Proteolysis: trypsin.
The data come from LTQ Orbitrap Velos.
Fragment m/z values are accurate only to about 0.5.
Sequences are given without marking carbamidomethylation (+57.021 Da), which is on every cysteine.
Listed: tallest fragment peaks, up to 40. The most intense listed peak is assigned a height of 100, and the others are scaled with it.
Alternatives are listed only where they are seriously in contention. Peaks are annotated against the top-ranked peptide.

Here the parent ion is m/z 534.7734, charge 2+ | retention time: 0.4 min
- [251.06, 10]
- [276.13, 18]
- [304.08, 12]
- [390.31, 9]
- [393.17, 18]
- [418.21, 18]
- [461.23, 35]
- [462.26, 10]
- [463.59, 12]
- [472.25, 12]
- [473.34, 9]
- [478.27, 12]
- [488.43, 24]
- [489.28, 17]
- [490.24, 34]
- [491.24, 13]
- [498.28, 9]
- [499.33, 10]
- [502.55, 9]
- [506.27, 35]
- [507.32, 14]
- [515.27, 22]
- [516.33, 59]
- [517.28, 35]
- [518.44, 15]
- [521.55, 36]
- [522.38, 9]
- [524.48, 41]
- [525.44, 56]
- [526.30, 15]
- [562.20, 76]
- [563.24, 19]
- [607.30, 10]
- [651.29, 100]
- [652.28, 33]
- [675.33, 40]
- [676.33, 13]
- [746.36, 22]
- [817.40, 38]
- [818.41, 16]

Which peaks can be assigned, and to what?
418.21 b4, 498.28 b5-NH3, 499.33 y8^2+, 515.27 b5, 525.44 parent-H2O^2+, 651.29 y5, 652.28 y5 isotope

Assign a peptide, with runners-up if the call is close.
AAFKPTYDR - 85%; alternatively YSAAITGAEGK picked at isotope +1 - 5%
Another sequence also explains some of the peaks.

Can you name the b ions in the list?
b4 and b5.

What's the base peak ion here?
The peak at m/z 651.29 belongs to y5, i.e. the last 5 residues (PTYDR), charge 1+.